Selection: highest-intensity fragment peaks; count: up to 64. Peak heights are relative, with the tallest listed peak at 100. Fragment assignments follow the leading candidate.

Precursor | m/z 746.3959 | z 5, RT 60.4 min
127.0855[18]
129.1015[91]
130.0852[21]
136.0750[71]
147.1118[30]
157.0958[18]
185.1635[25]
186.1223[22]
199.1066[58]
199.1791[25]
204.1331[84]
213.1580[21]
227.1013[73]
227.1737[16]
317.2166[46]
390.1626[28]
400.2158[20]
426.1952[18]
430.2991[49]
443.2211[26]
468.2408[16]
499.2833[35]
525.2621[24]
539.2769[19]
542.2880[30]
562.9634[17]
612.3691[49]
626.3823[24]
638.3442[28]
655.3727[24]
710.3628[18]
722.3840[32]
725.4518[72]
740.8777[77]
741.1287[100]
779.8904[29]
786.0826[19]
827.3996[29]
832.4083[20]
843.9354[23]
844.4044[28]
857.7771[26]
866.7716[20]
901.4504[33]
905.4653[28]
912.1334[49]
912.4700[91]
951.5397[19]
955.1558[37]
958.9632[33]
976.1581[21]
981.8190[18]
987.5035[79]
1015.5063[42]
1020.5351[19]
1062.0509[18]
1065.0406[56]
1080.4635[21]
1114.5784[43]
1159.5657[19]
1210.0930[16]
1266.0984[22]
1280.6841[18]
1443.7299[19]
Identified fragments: 147.1118 -> y1 | 204.1331 -> y2 | 317.2166 -> y3 | 430.2991 -> y4 | 1020.5351 -> y9 | 1280.6841 -> y11 | 722.3840 -> y12++ | 779.8904 -> y13++ | 843.9354 -> y14++ | 562.9634 -> y14+++ | 901.4504 -> y15++ | 958.9632 -> y16++ | 1015.5063 -> y17++ | 1065.0406 -> y18++ | 710.3628 -> y18+++ | 1114.5784 -> y19++ | 786.0826 -> y20+++ | 857.7771 -> y23+++ | 912.1334 -> y24+++ | 955.1558 -> y25+++ | 987.5035 -> y26+++ | 443.2211 -> b4 | 542.2880 -> b5 | 655.3727 -> b6 | 129.1015 -> y1-H2O | 130.0852 -> y1-NH3 | 186.1223 -> y2-H2O | 426.1952 -> b4-NH3 | 525.2621 -> b5-NH3 | 638.3442 -> b6-NH3 | 185.1635 -> internal VL-CO | 199.1066 -> internal PE-CO | 199.1791 -> internal LL-CO | 213.1580 -> internal VL | 227.1013 -> internal PE | 227.1737 -> internal LL | 390.1626 -> internal PEY | 400.2158 -> internal GDKV | 136.0750 -> imm Y | 912.4700 -> y24+++ 13C
Top hit: [Carbamyl]-VGDKVLLPEYGGTKVVLDDKDYFLFRDGDILGK (prob. 90%) or VGDKVLLPEYGGTK[Carbamyl]VVLDDKDYFLFRDGDILGK (prob. 5%)
Formula: C171H267N41O52
Calculated monoisotopic mass: 3726.9509 Da
Precursor mass error: -2.1 ppm
Intensity explained: 67%
Backbone bonds with an ion: 22 of 32
Protein: 10 kDa heat shock protein, mitochondrial (HSPE1, P61604)
Protein's organism: Homo sapiens
Order not shown by the fragments: V1-K4, G11-T13, F23-L24, F25-D29

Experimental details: The material is from Homo sapiens. The sample: clinical group: histologically normal; time: fetal; material: testis; extract: basic reversed-phase peptide fractionation; method: basic reversed-phase fractionation, LTQ Orbitrap Elite; fraction: 24. The digesting enzyme was trypsin. Fragmentation: HCD.